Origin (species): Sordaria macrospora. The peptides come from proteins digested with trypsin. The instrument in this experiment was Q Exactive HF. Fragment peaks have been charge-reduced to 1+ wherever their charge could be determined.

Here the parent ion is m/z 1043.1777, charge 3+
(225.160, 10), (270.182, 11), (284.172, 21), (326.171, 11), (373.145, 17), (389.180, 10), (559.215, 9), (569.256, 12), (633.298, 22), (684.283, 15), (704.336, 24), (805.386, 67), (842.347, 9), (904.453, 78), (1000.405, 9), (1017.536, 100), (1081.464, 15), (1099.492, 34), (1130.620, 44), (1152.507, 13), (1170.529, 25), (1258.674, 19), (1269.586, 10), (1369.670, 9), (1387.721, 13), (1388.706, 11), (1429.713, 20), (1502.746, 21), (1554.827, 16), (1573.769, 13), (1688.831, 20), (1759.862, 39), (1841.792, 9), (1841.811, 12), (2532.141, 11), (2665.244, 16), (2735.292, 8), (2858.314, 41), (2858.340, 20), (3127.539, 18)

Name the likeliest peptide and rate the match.
  VAVPVENEDGTTGVAWDEQIIVTASFDHK - 99%

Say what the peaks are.
- 270.182: b3
- 284.172: y2
- 326.171: int PVE
- 559.215: int WDEQ
- 569.256: int PVENE
- 633.298: y5
- 684.283: int PVENED
- 704.336: y6
- 805.386: y7
- 904.453: y8
- 1017.536: y9
- 1130.620: y10
- 1258.674: y11
- 1269.586: b13
- 1387.721: y12
- 1502.746: y13
- 1688.831: y14
- 1759.862: y15
- 2858.340: y26
- 3127.539: precursor

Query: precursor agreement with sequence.
Calculated m/z: 1043.1788; error: -1.1 ppm.